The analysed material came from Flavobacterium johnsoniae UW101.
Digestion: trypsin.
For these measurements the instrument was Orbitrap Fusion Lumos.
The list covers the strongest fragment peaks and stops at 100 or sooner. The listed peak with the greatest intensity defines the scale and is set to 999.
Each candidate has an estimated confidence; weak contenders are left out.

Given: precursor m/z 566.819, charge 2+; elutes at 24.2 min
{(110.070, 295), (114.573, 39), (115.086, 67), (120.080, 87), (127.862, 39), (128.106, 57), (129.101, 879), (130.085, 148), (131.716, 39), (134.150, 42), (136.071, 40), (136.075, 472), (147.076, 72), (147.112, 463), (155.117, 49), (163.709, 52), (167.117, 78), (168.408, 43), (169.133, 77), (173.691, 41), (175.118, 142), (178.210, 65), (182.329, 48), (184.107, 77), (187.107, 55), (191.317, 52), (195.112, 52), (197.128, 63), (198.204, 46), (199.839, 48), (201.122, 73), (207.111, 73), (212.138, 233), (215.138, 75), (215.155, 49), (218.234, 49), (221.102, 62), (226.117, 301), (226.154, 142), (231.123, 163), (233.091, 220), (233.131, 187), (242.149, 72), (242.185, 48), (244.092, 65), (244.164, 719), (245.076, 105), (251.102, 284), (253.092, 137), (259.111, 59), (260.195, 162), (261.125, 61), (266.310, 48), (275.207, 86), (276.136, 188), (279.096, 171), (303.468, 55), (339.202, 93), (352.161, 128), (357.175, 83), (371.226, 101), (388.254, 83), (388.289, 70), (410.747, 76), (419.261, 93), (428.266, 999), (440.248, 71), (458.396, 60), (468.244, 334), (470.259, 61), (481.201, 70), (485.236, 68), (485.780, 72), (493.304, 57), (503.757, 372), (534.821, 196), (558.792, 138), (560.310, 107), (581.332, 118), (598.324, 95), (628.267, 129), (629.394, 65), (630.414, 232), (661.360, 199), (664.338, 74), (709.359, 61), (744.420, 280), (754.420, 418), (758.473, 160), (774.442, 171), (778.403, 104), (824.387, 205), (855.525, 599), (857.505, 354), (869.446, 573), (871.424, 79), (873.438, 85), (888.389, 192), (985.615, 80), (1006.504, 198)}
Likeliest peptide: M[+15.9949]KIDQIQIK (90%)
PTMs: oxidation on M1
Backbone bonds with an ion: 7 of 8
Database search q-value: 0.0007
Source protein: Glyoxalase/bleomycin resistance protein/dioxygenase (Fjoh_3341, A5FEK7)
Species: Flavobacterium johnsoniae
Precursor neutral mass: 1131.623 Da
Residues whose order the peaks leave open: Q5-I6
Peak annotations:
147.112  y1
260.195  y2
388.254  y3
629.394  y5
744.420  y6
857.505  y7
493.304  y8++
276.136  b2
873.438  b7
129.101  y1-H2O
130.085  y1-NH3
242.185  y2-H2O
371.226  y3-NH3
212.138  b2-CH4SO
259.111  b2-NH3
440.248  b4-CH4SO
534.821  parent-CH4SO++
Further peaks fit a co-eluting peptide: YDPQIEIKK (2+, m/z 567.31): y2 275.207, b2 279.096, y3 388.289, y5 630.414, y6 758.473, y7 855.525